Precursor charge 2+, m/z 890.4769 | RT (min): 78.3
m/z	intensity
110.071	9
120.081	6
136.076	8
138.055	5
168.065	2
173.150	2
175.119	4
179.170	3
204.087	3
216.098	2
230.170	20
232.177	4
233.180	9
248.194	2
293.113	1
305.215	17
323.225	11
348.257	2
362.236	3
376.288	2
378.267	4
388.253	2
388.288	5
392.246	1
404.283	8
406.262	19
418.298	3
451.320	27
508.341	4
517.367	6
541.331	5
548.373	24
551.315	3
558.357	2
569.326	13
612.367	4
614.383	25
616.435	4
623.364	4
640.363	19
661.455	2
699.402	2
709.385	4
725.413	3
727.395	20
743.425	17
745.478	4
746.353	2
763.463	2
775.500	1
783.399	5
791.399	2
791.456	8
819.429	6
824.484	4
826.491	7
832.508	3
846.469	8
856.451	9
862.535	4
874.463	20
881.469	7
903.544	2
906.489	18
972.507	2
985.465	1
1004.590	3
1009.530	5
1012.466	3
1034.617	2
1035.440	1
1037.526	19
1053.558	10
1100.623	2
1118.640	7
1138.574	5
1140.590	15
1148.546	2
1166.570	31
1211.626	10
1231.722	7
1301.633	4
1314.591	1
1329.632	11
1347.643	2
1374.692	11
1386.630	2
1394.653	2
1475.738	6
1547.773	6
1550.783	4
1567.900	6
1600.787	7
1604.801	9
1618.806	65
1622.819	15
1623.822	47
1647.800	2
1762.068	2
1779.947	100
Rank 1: [+304.2071]-TYASFYEYK[+304.2071]
Probability: 99%
Other candidates: n/a
Molecular formula: C73[13C]14H124N12[15N]4O23
Monoisotopic mass: 1778.9376 Da
Mass error: +0.9 ppm
Cleavages seen: 8 of 8
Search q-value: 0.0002
Source protein: NACHT and WD repeat domain containing 2 (Nwd2, A0A0G2JZT1)
Neutral mass: 1778.939 Da
Residues whose order the peaks leave open: none
Assigned peaks: 120.08 imm F; 136.08 imm Y; 305.22 tag ion; 378.27 a1; 406.26 b1; 451.32 y1; 541.33 a2; 551.32 b2-H2O; 569.33 b2; 612.37 a3; 614.38 y2; 640.36 b3; 699.40 a4; 709.39 b4-H2O; 725.41 y3-H2O; 727.40 b4; 743.43 y3; 846.47 a5; 856.45 b5-H2O; 874.46 b5; 881.47 prec-H2O^2; 906.49 y4; 1009.53 a6; 1037.53 b6; 1053.56 y5; 1138.57 a7; 1140.59 y6; 1166.57 b7; 1211.63 y7; 1301.63 a8; 1329.63 b8; 1374.69 y8; 1779.95 prec

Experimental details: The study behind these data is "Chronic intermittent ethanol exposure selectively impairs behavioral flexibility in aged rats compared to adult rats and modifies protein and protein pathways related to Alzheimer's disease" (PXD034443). The sample was obtained from Rattus norvegicus. Sample details: material: hippocampus; time: young adult (8 weeks old at start); tmt mix: ethanol gavage and water gavage rats; fraction: 8. Proteins were subjected to digestion with trypsin. Instrument of acquisition: Q Exactive HF.